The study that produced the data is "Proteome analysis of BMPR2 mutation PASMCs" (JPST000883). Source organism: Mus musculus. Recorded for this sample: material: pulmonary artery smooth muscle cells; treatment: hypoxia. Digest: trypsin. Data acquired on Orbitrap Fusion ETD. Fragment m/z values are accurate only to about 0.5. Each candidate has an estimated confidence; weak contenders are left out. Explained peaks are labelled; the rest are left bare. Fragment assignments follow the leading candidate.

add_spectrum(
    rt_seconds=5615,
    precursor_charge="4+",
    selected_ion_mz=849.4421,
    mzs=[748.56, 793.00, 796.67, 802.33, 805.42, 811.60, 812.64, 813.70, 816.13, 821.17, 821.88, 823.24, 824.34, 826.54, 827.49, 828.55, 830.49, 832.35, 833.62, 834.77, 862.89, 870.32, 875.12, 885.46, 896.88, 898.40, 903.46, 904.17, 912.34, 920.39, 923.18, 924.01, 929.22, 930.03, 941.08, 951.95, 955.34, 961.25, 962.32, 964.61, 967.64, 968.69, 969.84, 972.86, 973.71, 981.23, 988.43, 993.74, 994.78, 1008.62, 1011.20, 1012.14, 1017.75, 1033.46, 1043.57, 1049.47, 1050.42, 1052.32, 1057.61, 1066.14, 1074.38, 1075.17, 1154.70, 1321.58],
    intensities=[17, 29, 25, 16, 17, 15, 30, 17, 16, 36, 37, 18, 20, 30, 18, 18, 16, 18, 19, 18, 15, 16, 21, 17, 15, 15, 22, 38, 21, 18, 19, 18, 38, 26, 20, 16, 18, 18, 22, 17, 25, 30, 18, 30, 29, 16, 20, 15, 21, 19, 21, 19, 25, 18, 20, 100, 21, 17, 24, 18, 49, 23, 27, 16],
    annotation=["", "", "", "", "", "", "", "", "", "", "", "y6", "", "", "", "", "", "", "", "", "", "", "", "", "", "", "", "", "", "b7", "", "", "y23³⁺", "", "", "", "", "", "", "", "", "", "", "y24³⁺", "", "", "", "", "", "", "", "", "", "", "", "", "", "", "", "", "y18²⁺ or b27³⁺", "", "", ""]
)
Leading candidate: LHDLMYFNTLNNIDVIKDAIVESIEYRR
Confidence: probable
Alternative assignments: -
Formula: C152H240N40O46S
Theoretical neutral mass: 3393.7391 Da
Share of listed intensity explained: 10%
Cleavages seen: 4 of 27
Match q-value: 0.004
Protein match: Cytosolic phospholipase A2 (Pla2g4a, P47713)
Position in protein: 692-719